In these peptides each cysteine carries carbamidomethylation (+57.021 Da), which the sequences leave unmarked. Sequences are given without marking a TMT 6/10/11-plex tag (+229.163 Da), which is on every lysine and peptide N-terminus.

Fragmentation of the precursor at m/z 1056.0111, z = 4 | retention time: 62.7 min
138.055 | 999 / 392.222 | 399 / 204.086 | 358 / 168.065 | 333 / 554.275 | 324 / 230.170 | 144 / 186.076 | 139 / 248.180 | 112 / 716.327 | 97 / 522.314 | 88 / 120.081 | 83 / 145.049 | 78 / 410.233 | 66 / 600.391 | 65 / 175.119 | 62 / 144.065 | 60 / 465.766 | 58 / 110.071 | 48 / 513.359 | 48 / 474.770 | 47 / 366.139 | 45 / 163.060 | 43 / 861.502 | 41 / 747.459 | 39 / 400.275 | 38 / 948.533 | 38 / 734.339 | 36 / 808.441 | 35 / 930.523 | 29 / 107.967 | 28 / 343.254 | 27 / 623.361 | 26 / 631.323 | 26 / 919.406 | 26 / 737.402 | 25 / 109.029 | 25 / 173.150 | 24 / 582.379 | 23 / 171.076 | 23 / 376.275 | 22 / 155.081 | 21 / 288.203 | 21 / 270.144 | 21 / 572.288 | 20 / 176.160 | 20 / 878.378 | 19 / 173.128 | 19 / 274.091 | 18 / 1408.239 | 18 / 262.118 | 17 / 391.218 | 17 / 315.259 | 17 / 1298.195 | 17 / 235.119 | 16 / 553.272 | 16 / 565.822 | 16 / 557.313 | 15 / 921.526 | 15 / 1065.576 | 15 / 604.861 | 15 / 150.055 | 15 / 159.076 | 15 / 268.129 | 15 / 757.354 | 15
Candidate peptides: not identified

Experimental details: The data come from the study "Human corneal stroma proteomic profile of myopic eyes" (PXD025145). Material from Homo sapiens was analysed. The sample: run type: fraction series; material: corneal stroma tissue (surgical lenticule); clinical group: myopia; tmt channels: low myopia (3 pools) and high myopia (3 pools); fraction: fraction 14. The protein sample was treated with trypsin for digestion. The measurements used Q Exactive as the mass spectrometer and HCD for fragmentation.